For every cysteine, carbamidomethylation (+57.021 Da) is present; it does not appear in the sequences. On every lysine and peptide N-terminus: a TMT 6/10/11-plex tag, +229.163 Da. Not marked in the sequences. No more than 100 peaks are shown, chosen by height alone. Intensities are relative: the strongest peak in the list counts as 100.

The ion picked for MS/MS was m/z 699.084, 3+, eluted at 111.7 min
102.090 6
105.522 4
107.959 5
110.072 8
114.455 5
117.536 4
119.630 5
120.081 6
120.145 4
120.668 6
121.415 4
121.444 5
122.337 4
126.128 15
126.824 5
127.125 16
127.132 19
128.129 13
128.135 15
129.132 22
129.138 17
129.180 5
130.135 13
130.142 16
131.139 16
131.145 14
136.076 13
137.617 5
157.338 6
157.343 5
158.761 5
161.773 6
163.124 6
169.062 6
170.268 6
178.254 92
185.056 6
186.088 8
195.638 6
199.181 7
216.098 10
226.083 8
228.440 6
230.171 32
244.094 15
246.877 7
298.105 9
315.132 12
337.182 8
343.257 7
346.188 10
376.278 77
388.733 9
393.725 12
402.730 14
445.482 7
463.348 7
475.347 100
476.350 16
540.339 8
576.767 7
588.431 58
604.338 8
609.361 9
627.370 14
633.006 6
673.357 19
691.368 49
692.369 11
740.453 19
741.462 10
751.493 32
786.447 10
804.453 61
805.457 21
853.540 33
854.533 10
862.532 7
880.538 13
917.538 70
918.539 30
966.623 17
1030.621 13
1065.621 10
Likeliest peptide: M[Oxidation]INSILLANEYIVK (99%)
Calculated monoisotopic mass: 2094.2164 Da
Bonds covered: 10 of 13
Protein: Peptidase T (pepT, B8G1J0)
Species: Desulfitobacterium hafniense
Observed mass: 2094.230 Da
Order not fixed by the main ion series: M1-N3, A8-N9
Assigned peaks: tag reporter (126.128) | tag reporter (127.125) | tag reporter (127.132) | tag reporter (128.129) | tag reporter (128.135) | tag reporter (129.132) | tag reporter (129.138) | tag reporter (130.135) | tag reporter (130.142) | tag reporter (131.139) | tag reporter (131.145) | imm. Y (136.076) | AN internal (186.088) | NE-CO internal (216.098) | NE-H2O internal (226.083) | tag ion (230.171) | NE internal (244.094) | ANE internal (315.132) | y1 (376.278) | y2 (475.347) | y2 13C (476.350) | b3-CH4SO (540.339) | y3 (588.431) | b3 (604.338) | b4-CH4SO (627.370) | b4-H2O (673.357) | b4 (691.368) | b4 13C (692.369) | b5-CH4SO (740.453) | b5-CH4SO 13C (741.462) | y4 (751.493) | b5-H2O (786.447) | b5 (804.453) | b5 13C (805.457) | b6-CH4SO (853.540) | y5-H2O (862.532) | y5 (880.538) | b6 (917.538) | b6 13C (918.539) | b7-CH4SO (966.623) | b7 (1030.621) | y7 (1065.621)

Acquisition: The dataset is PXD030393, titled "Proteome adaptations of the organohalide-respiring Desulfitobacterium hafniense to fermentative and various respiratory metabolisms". The biological source of the sample is Desulfitobacterium hafniense DCB-2. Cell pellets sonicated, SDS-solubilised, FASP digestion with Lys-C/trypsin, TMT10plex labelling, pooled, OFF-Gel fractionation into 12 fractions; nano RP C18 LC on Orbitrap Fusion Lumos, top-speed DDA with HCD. Experimental condition: strain: DCB-2; material: cells; extract: OFF-Gel peptide fraction; fraction: 05. Cleavage enzyme: trypsin. Fragment spectra were generated by HCD and measured on Orbitrap Fusion Lumos.